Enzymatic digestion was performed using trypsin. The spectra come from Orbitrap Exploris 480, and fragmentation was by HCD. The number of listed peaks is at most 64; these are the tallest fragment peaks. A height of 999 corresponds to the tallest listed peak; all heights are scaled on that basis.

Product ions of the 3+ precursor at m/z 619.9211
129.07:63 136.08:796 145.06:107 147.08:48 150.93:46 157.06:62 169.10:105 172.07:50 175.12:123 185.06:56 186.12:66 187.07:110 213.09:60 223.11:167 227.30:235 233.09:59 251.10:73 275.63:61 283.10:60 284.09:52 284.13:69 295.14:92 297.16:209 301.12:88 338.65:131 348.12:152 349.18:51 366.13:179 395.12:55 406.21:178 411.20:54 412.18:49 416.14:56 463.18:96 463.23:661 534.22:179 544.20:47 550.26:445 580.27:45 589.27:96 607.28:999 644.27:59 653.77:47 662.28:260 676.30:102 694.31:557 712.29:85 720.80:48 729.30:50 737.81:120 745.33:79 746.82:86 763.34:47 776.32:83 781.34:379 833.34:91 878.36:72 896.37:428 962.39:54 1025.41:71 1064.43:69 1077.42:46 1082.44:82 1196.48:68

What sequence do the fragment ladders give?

The uncharged mass of the precursor at m/z 619.9211 (3+) is 1856.741 Da.

For the y series, read from the C-terminus and start from water plus a proton (19.018):
y1 175.12: +156.10 = R
y3 349.18: +174.06 = possibly S + S
y4 406.21: +57.03 = G
y5 463.23: +57.02 = G
y6 550.26: +87.03 = S
y7 607.28: +57.02 = G
y8 694.31: +87.03 = S
y9 781.34: +87.03 = S
y10 896.37: +115.03 = D
y11 1025.41: +129.04 = E
y12 1082.44: +57.03 = G
y13 1196.48: +114.04 = N
Gap between the last y ion and the whole peptide (MH+): 661.27 = a stretch that the mass alone does not identify

Here is the b series, read from the N-terminus and starting from a proton (1.007):
b2 251.10: +250.09 = a gap that may be S + Y (this step gives no order)
b3 366.13: +115.03 = D
b4 463.18: +97.05 = P
b5 534.22: +71.04 = A
b6 662.28: +128.06 = Q
b7 776.32: +114.04 = N
b8 833.34: +57.02 = G
b9 962.39: +129.05 = E
b10 1077.42: +115.03 = D

These singly charged ions give only part of the sequence: {250.09}DPAQNGEDSSGSGG{174.06}R.

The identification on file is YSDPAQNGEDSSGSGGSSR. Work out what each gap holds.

250.09 Da is YS, whose residues add up to 250.095.
174.06 Da is SS, whose residues add up to 174.064.
Calculated mass 1856.741 Da; observed 1856.741 Da.

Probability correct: 0.99
Matched peaks: 175.12 (y_1) | 349.18 (y_3) | 406.21 (y_4) | 463.23 (y_5) | 550.26 (y_6) | 275.63 (y_6²⁺) | 607.28 (y_7) | 694.31 (y_8) | 781.34 (y_9) | 896.37 (y_10) | 1025.41 (y_11) | 1082.44 (y_12) | 1196.48 (y_13) | 746.82 (y_16²⁺) | 251.10 (b_2) | 366.13 (b_3) | 463.18 (b_4) | 534.22 (b_5) | 662.28 (b_6) | 776.32 (b_7) | 833.34 (b_8) | 962.39 (b_9) | 1077.42 (b_10) | 589.27 (y_7-H2O) | 295.14 (y_7-H2O²⁺) | 676.30 (y_8-H2O) | 338.65 (y_8-H2O²⁺) | 763.34 (y_9-H2O) | 878.36 (y_10-H2O) | 1064.43 (y_12-H2O) | 653.77 (y_14-H2O²⁺) | 737.81 (y_16-H2O²⁺) | 233.09 (b_2-H2O) | 348.12 (b_3-H2O) | 644.27 (b_6-H2O) | 223.11 (a_2) | 145.06 (int(SG)) | 169.10 (int(PA)) | 172.07 (int(NG)) | 187.07 (int(GE)) | 213.09 (int(DP)) | 283.10 (int(NGE-H2O)) | 284.13 (int(DPA)) | 297.16 (int(PAQ)) | 301.12 (int(NGE)) | 411.20 (int(PAQN)) | 412.18 (int(DPAQ)) | 416.14 (int(NGED)) | 136.08 (imm Y)